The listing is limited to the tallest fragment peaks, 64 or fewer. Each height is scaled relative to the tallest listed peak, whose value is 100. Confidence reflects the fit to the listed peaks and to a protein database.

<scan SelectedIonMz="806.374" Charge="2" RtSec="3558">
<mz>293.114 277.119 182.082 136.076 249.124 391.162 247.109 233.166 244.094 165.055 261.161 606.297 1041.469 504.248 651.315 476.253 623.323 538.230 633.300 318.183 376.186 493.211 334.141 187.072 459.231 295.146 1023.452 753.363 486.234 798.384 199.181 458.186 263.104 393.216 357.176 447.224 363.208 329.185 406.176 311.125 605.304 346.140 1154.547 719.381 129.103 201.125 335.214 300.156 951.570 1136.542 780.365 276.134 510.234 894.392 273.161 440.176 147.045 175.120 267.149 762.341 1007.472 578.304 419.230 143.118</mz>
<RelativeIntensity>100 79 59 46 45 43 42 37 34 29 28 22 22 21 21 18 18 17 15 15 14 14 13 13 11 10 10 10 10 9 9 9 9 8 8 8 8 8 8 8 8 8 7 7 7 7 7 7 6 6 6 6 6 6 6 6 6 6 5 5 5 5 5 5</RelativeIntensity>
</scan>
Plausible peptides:
1) LFDQFFGEGLFEY, 99%
Elemental formula: C80H102N14O22
Monoisotopic mass: 1610.7293 Da
Intensity explained: 74%
Cleavages seen: 9 of 12
Specificity: one end was not made by the enzyme
Order not fixed by the main ion series: L1-F2, G7-G9
Assigned peaks: imm. Y (136.076) | y1 (182.082) | int. GE (187.072) | a2 (233.166) | int. DQ (244.094) | int. FE-28 (249.124) | b2 (261.161) | int. FD (263.104) | int. FF-28 (267.149) | int. QF (276.134) | int. FE (277.119) | y2-18 (293.114) | int. FF (295.146) | int. EGL (300.156) | y2 (311.125) | int. GLF (318.183) | int. FGE (334.141) | int. GEGL (357.176) | b3 (376.186) | int. FDQ (391.162) | y3-18 (440.176) | int. EGLF (447.224) | y3 (458.186) | a4 (476.253) | b4-18 (486.234) | b4 (504.248) | int. FDQF (538.230) | a5 (623.323) | b5-18 (633.300) | b5 (651.315) | b6-18 (780.365) | b6 (798.384) | b9-18 (1023.452) | b9 (1041.469) | b10-18 (1136.542) | b10 (1154.547)

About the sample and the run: The material is from Homo sapiens. Experimental condition: material: lens fiber cells; extract: urea-insoluble fraction; lens region: outer nucleus. Protease used: trypsin. The instrument was Q Exactive, and the fragmentation method was HCD.